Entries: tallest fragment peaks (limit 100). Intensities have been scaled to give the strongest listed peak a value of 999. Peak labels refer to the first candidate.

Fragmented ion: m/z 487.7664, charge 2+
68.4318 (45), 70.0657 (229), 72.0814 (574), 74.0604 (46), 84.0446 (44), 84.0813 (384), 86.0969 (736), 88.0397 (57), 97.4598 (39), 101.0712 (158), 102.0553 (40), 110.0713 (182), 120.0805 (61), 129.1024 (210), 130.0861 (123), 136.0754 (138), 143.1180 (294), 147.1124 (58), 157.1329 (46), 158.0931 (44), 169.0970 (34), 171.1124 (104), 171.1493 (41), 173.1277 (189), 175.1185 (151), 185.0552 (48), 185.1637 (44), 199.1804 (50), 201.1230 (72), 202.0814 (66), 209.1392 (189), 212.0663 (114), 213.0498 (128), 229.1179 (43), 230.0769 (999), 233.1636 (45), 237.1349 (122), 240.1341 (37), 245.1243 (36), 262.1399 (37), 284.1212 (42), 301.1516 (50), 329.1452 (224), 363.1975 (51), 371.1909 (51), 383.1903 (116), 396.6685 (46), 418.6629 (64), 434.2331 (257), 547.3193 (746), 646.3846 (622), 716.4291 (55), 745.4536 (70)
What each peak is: {"175.1185": "y1 +R", "363.1975": "y3 +TS", "434.2331": "y4 +A", "547.3193": "y5 +I", "646.3846": "y6 +V", "745.4536": "y7 +V", "230.0769": "b2 +DN", "329.1452": "b3 +V", "158.0931": "y1-NH3", "245.1243": "y2-NH3", "212.0663": "b2-H2O", "213.0498": "b2-NH3", "88.0397": "a1", "202.0814": "a2", "301.1516": "a3", "72.0814": "immonium V", "74.0604": "immonium T", "86.0969": "immonium L/I"}
Peptide matches:
1. DNVVIATSR [99%]
Modifications: none
Backbone bonds with an ion: 6 of 8
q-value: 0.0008
From protein: Uncharacterized protein (CHLRE_12g549852v5, A0A2K3D735)
Protein's organism: Chlamydomonas reinhardtii
Order not fixed by the main ion series: D1-N2, T7-S8

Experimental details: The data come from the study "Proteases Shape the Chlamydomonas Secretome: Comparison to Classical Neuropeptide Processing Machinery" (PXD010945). In terms of species, the sample is from Chlamydomonas reinhardtii. Protease used: trypsin. Measured on Orbitrap Fusion.